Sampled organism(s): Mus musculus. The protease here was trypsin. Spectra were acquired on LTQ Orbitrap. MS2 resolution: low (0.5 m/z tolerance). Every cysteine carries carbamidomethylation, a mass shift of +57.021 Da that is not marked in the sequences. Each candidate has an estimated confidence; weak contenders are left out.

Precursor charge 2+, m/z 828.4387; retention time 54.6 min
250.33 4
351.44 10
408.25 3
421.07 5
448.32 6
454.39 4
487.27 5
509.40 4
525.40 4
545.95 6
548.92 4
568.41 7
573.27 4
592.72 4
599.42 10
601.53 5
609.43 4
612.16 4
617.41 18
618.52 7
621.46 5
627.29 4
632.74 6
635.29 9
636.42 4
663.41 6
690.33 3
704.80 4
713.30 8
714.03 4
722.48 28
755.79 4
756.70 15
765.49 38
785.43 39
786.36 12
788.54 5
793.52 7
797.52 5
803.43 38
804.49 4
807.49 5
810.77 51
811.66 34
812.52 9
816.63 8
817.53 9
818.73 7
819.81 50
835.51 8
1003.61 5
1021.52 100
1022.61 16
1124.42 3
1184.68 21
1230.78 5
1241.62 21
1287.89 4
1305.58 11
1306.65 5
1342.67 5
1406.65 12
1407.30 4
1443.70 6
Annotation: 1021.52: y_9 | 819.81: precursor-H2O^2 | 803.43: b_7-H2O | 722.48: y_13^2 | 1184.68: y_10 | 1241.62: y_11 | 617.41: b_6-H2O | 1022.61: y_9 iso1 | 1406.65: b_13 | 1305.58: b_12 | 817.53: y_8-H2O | 635.29: b_6 | 835.51: y_8 | 618.52: b_6-H2O iso1 | 1443.70: y_13 | 1342.67: y_12 | 1306.65: b_12 iso1 | 1003.61: y_9-H2O | 621.46: y_11^2 | 509.40: y_5 | 804.49: b_7-H2O iso1 | 454.39: b_5-H2O | 592.72: y_10^2 | 636.42: b_6 iso1
Assignment: VLTTGYWPTQSATPK[+6.0201] - 0.99
Formula: C70[13C]6H116N18O23
Calculated monoisotopic mass: 1654.8662 Da
Mass error: -2.0 ppm
Matched intensity: 52%
Bonds covered: 9 of 14
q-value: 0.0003